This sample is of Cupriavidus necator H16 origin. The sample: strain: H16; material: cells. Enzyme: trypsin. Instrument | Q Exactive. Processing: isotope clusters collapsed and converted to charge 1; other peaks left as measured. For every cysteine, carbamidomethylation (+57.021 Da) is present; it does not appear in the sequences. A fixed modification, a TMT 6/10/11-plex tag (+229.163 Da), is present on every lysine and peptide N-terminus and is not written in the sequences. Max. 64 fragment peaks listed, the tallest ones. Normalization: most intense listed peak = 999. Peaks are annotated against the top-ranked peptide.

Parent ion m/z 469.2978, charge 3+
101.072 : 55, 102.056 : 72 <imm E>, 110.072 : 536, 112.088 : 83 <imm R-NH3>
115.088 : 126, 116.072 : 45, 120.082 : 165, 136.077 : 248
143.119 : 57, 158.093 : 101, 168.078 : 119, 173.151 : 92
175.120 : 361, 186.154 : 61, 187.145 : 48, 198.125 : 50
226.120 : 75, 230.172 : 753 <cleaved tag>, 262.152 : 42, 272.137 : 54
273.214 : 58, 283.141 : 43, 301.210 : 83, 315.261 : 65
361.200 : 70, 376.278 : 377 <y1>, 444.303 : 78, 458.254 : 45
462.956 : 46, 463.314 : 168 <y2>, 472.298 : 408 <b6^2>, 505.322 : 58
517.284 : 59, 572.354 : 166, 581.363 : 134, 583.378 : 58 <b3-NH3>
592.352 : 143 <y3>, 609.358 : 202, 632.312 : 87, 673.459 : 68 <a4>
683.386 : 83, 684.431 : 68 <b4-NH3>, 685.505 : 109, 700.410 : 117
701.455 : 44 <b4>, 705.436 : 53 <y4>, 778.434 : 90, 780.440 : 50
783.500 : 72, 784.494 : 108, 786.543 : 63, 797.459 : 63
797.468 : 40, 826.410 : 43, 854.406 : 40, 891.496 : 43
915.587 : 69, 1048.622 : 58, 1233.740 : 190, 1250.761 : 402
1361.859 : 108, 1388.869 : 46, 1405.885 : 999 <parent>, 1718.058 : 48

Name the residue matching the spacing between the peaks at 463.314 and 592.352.
With a residue mass of 129.043, glutamate (E) matches the gap of 129.038.

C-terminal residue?
Lysine, symbol K.

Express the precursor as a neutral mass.
Computed: 1404.872 Da. Method: (m/z − 1.00728) × 3.

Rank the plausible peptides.
#1 RTLTLESK [almost certain, 99%]